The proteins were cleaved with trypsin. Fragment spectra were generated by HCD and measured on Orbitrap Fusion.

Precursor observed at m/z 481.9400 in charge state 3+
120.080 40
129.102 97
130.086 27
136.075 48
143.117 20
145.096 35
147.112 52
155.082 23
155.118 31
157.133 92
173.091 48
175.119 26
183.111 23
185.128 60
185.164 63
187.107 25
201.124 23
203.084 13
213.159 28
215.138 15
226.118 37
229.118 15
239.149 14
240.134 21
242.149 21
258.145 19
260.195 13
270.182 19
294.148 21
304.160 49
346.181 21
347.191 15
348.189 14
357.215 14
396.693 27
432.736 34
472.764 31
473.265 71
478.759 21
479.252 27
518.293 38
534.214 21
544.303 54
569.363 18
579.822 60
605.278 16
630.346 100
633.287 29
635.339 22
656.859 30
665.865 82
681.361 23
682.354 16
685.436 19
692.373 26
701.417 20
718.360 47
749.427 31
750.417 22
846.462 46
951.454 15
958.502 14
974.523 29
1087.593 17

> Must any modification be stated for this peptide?
No.

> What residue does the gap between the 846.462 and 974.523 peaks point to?
A gap of 128.061 fits glutamine (Q), residue mass 128.059.

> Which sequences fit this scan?
1) LATALQKLEEAEK (confidence 0.99)

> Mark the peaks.
* 129.102 = y1-H2O
* 130.086 = y1-NH3
* 147.112 = y1
* 157.133 = a2
* 185.128 = b2
* 258.145 = y2-H2O
* 347.191 = y3
* 357.215 = b4
* 478.759 = y8-H2O++
* 479.252 = y8-NH3++
* 544.303 = y9++
* 579.822 = y10++
* 605.278 = y5
* 630.346 = y11++
* 656.859 = y12-H2O++
* 665.865 = y12++
* 718.360 = y6
* 846.462 = y7
* 974.523 = y8
* 1087.593 = y9

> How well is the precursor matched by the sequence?
Calculated m/z 481.9400 implies an error of +0.1 ppm.

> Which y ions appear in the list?
y1, y3, y5, y6, y7, y8, y9, y10, y11 and y12.